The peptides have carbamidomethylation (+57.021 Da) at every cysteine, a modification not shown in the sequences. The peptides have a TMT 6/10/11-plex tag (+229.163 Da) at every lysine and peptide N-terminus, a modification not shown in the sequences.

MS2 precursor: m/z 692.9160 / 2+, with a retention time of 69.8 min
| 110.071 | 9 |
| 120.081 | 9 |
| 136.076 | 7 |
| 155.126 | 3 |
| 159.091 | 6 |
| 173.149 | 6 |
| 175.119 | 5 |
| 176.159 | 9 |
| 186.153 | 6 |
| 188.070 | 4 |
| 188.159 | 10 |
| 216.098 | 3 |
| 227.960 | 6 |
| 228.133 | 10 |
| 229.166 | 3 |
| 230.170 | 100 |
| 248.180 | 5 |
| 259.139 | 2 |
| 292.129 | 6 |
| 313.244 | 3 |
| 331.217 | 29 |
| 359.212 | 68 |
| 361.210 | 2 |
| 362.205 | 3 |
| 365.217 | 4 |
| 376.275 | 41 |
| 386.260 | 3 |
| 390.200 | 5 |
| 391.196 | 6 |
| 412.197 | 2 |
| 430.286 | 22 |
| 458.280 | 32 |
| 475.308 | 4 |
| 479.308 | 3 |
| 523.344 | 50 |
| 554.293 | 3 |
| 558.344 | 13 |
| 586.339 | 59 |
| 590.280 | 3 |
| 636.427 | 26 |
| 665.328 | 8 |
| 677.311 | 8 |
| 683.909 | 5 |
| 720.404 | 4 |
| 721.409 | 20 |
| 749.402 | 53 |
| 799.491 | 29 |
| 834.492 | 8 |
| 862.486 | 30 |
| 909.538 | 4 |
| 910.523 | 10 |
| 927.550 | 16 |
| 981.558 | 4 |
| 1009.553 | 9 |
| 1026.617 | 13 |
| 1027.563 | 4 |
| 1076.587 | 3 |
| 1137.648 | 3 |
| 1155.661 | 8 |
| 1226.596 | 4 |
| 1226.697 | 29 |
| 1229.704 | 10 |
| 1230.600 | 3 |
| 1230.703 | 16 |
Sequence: EVQYIFK
Posterior probability: 0.99
Also possible: none
Chemical formula: C61[13C]8H107N11[15N]2O16 | Precursor mass error: +0.5 ppm | Matched intensity: 76% | Backbone bonds with an ion: 6 of 6 | Protein: Kinesin-like protein (pav, Q8SXT9) | Organism: Drosophila melanogaster | Neutral mass: 1383.817 Da
Ion assignments: 120.081 (imm F) | 136.076 (imm Y) | 228.133 (internal VQ) | 230.170 (whole tag) | 292.129 (internal QY) | 331.217 (a1) | 359.212 (b1) | 376.275 (y1) | 391.196 (internal VQY) | 430.286 (a2) | 458.280 (b2) | 523.344 (y2) | 558.344 (a3) | 586.339 (b3) | 636.427 (y3) | 683.909 (precursor-H2O++) | 721.409 (a4) | 749.402 (b4) | 799.491 (y4) | 834.492 (a5) | 862.486 (b5) | 910.523 (y5-NH3) | 927.550 (y5) | 981.558 (a6) | 1009.553 (b6) | 1026.617 (y6)

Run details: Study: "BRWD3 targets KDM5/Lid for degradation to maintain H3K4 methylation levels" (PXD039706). The sample material stems from Drosophila melanogaster. Sample details: material: embryos; time: 18-24 h after egg laying; extract: anti-HA immunoprecipitation; mixed conditions: BRWD3-HA IP and Oregon-R control IP, 3 replicates each. Proteolytic enzyme: trypsin. The fragmentation method was HCD, and the measurements were made on Orbitrap Fusion.